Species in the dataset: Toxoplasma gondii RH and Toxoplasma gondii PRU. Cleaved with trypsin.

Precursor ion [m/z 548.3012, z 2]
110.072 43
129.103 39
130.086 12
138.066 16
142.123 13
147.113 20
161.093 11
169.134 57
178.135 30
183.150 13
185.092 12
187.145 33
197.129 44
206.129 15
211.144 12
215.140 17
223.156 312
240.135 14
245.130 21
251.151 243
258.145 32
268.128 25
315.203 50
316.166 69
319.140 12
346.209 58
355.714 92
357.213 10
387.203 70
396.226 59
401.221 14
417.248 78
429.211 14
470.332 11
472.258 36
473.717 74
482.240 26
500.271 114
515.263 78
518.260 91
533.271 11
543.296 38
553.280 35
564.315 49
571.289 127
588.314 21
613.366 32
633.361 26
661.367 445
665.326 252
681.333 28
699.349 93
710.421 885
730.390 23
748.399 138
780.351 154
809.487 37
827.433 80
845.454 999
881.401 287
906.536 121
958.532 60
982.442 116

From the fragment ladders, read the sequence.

The precursor is at m/z 548.3012, its charge is 2+, and its neutral mass is 1094.588 Da.

The y ions, taken from the C-terminus, build up from water plus a proton (19.018):
y1 147.113: +128.095 = K
y3 346.209: +199.096 = possibly A + Q
y4 417.248: +71.039 = A
y5 564.315: +147.067 = F
y6 661.367: +97.052 = P
y7 748.399: +87.032 = S
y8 845.454: +97.055 = P
y9 958.532: +113.078 = L/I
The whole peptide (MH+) lies 137.06 above the last y ion, matching H

Combined: HLPSPFA[199.096]K. These steps give only the mass of each gap. L stands for leucine or isoleucine, which have the same mass.

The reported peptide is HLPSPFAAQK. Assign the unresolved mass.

AQ weighs 199.096, for the gap of 199.096.
Whole peptide: calculated 1094.587 Da, measured 1094.588.

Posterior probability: 99%
Peak assignments:
y1 147.113
y3 346.209
y4 417.248
y5 564.315
y6 661.367
y7 748.399
y8 845.454
y9 958.532
b2 251.151
y1-H2O 129.103
y1-NH3 130.086
y2-NH3 258.145
y7-H2O 730.390
a2 223.156
int(LP-CO) 183.150
int(PS) 185.092
int(LP) 211.144
int(PF) 245.130
int(PFA) 316.166
int(PFAA) 387.203
int(PSPF) 429.211
int(PFAAQ) 515.263
int(PSPFAA) 571.289
immonium H 110.072
Probably co-isolated: LTTDFGNAEK (2+, m/z 548.27): b2 215.140, y5 518.260, y6 665.326, y7 780.351, y8 881.401